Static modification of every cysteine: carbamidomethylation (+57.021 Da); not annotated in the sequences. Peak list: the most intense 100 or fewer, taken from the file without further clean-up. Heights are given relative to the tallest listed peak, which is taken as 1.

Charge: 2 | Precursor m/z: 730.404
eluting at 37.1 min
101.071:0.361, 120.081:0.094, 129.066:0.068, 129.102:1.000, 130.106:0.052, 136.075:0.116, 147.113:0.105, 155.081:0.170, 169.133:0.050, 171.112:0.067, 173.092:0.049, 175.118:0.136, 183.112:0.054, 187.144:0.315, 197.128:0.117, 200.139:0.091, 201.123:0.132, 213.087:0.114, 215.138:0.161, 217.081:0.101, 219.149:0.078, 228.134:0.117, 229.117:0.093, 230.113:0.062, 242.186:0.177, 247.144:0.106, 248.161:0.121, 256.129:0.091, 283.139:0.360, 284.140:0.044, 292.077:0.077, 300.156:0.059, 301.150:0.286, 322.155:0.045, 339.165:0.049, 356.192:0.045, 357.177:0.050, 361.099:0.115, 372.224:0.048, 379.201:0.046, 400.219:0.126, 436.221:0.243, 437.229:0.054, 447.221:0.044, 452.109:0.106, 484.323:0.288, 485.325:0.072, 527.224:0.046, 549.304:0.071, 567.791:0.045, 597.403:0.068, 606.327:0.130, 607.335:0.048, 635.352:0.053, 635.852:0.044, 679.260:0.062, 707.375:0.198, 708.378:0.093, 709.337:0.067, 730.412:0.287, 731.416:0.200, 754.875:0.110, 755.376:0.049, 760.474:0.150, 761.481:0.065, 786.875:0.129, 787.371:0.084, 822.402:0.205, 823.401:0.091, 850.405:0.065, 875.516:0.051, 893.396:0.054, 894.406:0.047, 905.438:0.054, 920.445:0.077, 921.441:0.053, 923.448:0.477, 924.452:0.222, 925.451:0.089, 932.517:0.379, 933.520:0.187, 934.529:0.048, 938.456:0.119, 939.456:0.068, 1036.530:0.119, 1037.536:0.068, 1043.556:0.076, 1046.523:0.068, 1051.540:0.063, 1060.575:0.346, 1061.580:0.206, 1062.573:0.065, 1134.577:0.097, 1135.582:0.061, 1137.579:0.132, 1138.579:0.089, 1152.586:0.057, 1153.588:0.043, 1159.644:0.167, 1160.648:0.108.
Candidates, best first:
- ATQVQGDYLPIVR [0.90]
Modifications: none
Molecular formula: C65H106N18O20
Explained intensity: 32%
Cleavages seen: 8 of 12
Measured neutral mass: 1458.793 Da
Peak assignments:
175.118  y1
484.323  y4
597.403  y5
760.474  y6
932.517  y8
1060.575  y9
1159.644  y10
173.092  b2
301.150  b3
400.219  b4
372.224  y6-NH3(2+)
1043.556  y9-NH3
635.352  y11-H2O(2+)
155.081  b2-H2O
283.139  b3-H2O
356.192  int. QVQ
101.071  imm(Q)
136.075  imm(Y)
284.140  b3-H2O 13C
485.325  y4 13C
635.852  y11-H2O(2+) 13C
761.481  y6 13C
933.520  y8 13C
934.529  y8 13C2
1061.580  y9 13C
1160.648  y10 13C

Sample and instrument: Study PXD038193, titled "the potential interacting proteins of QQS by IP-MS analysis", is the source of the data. Sample from Arabidopsis thaliana. Conditions of this sample: material: anthers; time: flower stage 12-15; genotype: QQS overexpression (35S:QQS-GFP); extract: anti-GFP immunoprecipitation. Protease for the digest: trypsin. Fragmentation: HCD; instrument: LTQ.